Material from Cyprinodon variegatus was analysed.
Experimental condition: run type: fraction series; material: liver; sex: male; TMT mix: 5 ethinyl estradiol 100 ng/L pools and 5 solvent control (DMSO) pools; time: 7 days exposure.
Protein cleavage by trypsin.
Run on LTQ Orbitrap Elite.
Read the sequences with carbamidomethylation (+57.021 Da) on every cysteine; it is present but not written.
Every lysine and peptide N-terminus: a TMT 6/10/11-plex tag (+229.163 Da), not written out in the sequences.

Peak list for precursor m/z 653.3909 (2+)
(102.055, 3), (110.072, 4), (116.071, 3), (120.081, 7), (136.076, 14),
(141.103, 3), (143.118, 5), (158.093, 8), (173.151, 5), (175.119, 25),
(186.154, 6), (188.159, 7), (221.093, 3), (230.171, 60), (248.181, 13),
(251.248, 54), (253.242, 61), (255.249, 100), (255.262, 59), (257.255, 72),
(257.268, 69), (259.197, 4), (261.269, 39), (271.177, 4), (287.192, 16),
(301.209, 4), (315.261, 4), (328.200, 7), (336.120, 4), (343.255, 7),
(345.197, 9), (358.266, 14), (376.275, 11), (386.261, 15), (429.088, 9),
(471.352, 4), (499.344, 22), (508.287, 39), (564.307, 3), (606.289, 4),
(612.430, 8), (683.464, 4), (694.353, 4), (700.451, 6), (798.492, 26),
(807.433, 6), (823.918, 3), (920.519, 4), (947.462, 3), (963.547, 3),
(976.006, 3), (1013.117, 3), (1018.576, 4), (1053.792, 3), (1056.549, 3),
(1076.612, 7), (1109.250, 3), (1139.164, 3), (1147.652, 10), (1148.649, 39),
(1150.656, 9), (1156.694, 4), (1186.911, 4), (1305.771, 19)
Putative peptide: GVILADYGLR 99%
PTMs: only the fixed ones | Theoretical neutral mass: 1304.7655 Da | Precursor error: +1.3 ppm | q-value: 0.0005 | Protein: Cytochrome P450 2F2-like (A0A3Q2E4Q8) | Organism: Cyprinodon variegatus | Measured neutral mass: 1304.767 Da
Interpreted peaks:
  136.076 imm. Y
  158.093 y1-NH3
  175.119 y1
  230.171 whole tag
  259.197 a1
  271.177 y2-NH3
  287.192 b1
  328.200 y3-NH3
  336.120 int(DYG)
  358.266 a2
  386.261 b2
  471.352 a3
  499.344 b3
  508.287 y4
  606.289 y5-NH3
  612.430 b4
  683.464 b5
  694.353 y6
  798.492 b6
  807.433 y7
  920.519 y8
  1018.576 b8
  1305.771 parent